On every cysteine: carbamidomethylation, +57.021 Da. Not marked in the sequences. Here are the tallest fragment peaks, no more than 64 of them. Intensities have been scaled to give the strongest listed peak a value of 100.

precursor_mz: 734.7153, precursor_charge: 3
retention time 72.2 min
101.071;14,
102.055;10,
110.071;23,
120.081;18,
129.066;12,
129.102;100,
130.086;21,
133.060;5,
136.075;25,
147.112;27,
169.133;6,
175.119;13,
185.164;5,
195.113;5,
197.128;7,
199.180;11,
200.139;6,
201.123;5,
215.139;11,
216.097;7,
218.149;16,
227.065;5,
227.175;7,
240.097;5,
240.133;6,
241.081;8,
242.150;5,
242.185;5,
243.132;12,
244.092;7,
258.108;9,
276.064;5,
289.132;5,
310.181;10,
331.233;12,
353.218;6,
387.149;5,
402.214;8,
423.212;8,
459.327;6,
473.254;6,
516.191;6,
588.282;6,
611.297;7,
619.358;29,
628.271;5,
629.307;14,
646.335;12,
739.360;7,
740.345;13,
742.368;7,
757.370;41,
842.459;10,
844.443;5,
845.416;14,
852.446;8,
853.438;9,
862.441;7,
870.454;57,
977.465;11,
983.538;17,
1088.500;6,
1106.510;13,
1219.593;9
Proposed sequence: KLEEEQIILEDQN[+0.9840]CKLAK
Chance of being right: 0.95
Also possible: KLEEEQIILEDQ[+0.9840]NCKLAK (0.05)
Too few site-determining ions to place the modification firmly.
Chemical formula: C94H160N24O34S; Monoisotopic mass: 2201.1250 Da; Precursor error: -0.4 ppm; Bond coverage: 13 of 17; Protein match: Myosin-9 (MYH9, P35579); Position in protein: 975-992; Organism: Homo sapiens; Precursor neutral mass: 2201.124 Da; Residues whose order the peaks leave open: K1-L2, Q12-N13
Matched peaks (top candidate): 129.102 y1-H2O, 870.454 b7, 757.370 b6, 619.358 y5, 147.112 y1, 130.086 y1-NH3, 983.538 b8, 218.149 y2, 845.416 y7-NH3, 629.307 b5, 101.071 immonium Q, 740.345 b6-NH3, 1106.510 y9, 331.233 y3, 243.132 LE internal, 977.465 y8, 199.180 II-CO internal, 215.139 LE-CO internal, 842.459 a7, 102.055 immonium E, 310.181 y5²⁺, 1219.593 y10, 258.108 EQ internal, 402.214 CKL internal, 423.212 y7-NH3²⁺, 852.446 b7-H2O, 244.092 DQ internal, 739.360 b6-H2O, 862.441 y7, 216.097 DQ-CO internal, 227.175 II internal, 611.297 b5-H2O, 459.327 y4, 473.254 CKLA internal, 1088.500 y9-H2O, 200.139 y2-H2O, 516.191 EEEQ internal, 353.218 b3-H2O, 387.149 EEQ internal, 289.132 CK internal, 276.064 N[+0.9840]C internal, 242.185 b2, 240.097 EQ-H2O internal, 242.150 QI internal, 201.123 y2-NH3

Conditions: Organism of origin: Homo sapiens. The protease used was trypsin. MS/MS fragmentation: HCD.